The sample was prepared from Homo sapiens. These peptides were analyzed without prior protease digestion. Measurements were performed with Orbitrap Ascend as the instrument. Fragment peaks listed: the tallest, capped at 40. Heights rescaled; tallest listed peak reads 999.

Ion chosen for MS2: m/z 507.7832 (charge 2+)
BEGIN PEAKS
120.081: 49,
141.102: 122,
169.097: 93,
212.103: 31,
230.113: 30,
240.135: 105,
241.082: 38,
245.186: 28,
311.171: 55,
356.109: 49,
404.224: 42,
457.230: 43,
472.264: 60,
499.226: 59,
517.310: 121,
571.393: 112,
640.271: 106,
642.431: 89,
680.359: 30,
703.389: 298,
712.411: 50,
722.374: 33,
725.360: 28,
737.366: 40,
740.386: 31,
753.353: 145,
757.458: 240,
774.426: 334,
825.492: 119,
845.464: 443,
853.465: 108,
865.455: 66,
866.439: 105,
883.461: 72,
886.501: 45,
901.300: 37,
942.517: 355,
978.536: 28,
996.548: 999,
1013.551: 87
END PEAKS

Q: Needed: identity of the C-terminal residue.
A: L/I, leucine or isoleucine.

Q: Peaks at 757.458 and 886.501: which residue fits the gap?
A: It works out to 129.043, which fits glutamate (E) (residue mass 129.043).

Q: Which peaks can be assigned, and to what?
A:
y2+: 245.186
y5+: 571.393
y6+: 642.431
y7+: 757.458
y8+: 886.501
b8+: 883.461
b2-NH3+: 241.082
b3-NH3+: 356.109
b6-NH3+: 640.271
b7-NH3+: 753.353
b8-H2O+: 865.455
b8-NH3+: 866.439
a2+: 230.113

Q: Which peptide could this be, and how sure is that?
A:
1. QEDAGRILI (confidence 0.99)
Probable co-eluting peptide: APAAWLRSAA (2+), giving b2+ 169.097, b3+ 240.135, b4+ 311.171, y4+ 404.224, y5+ 517.310, y6+ 703.389, y7+ 774.426, y8+ 845.464, b8+ 853.465, y9+ 942.517